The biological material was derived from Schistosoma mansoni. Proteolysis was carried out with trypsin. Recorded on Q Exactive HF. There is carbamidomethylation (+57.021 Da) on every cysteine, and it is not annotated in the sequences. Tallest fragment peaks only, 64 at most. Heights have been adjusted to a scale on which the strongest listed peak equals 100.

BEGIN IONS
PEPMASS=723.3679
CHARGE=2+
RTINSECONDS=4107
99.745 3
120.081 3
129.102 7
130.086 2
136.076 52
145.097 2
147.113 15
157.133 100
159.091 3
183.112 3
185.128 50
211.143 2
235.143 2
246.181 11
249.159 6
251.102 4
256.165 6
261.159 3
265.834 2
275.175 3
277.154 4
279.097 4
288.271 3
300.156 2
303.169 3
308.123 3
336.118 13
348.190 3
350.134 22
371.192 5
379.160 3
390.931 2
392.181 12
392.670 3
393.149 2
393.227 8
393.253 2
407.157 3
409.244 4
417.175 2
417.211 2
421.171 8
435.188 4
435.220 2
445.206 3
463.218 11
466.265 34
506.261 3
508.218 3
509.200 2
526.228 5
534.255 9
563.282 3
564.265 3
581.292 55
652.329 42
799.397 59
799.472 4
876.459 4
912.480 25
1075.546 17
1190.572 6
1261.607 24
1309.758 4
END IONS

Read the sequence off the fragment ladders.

A precursor at m/z 723.3679 with charge 2+ means a neutral mass of 1444.721 Da.

Take water plus a proton (19.018) as the start and read the y series from the C-terminus:
y1 147.113: +128.095 = K
y2 246.181: +99.068 = V
y3 409.244: +163.063 = Y
y4 466.265: +57.021 = G
y5 581.292: +115.027 = a gap consistent with D
y6 652.329: +71.037 = A
y7 799.397: +147.068 = F
y8 912.480: +113.083 = L/I
y9 1075.546: +163.066 = Y
y10 1190.572: +115.026 = D
y11 1261.607: +71.035 = A
Interval from the last y ion to the full peptide (MH+): 184.12 = a gap consistent with A + L/I

Beginning at a proton (1.007), read the b ions from the N-terminus:
b2 185.128: +184.121 = a gap consistent with A + L/I
b3 256.165: +71.037 = A
b4 371.192: +115.027 = D
b5 534.255: +163.063 = Y

That gives [gap 184.121]ADYLFA[gap 115.027]GYVK; these steps do not settle the rest. Leu and Ile weigh the same, so both are written L.

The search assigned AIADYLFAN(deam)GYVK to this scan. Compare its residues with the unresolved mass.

Gap 184.121 -> AI (184.121)
Gap 115.027 -> N(deam) (115.027)
Calculated mass 1444.724 Da; observed 1444.721 Da.

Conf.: 0.99
Peak annotations:
| m/z | ion |
|---|---|
| 120.081 | imm. F |
| 129.102 | y1-H2O |
| 130.086 | y1-NH3 |
| 136.076 | imm. Y |
| 147.113 | y1 |
| 157.133 | a2 |
| 185.128 | b2 |
| 246.181 | y2 |
| 249.159 | internal YL-CO |
| 251.102 | internal DY-CO |
| 256.165 | b3 |
| 261.159 | internal LF |
| 277.154 | internal YL |
| 279.097 | internal DY |
| 300.156 | internal IAD |
| 336.118 | internal N(deam)GY |
| 350.134 | internal ADY |
| 371.192 | b4 |
| 392.181 | internal DYL |
| 407.157 | internal AN(deam)GY |
| 409.244 | y3 |
| 435.188 | internal N(deam)GYV |
| 463.218 | internal IADY |
| 466.265 | y4 |
| 506.261 | a5 |
| 534.255 | b5 |
| 564.265 | y5-NH3 |
| 581.292 | y5 |
| 652.329 | y6 |
| 799.397 | y7 |
| 912.480 | y8 |
| 1075.546 | y9 |
| 1190.572 | y10 |
| 1261.607 | y11 |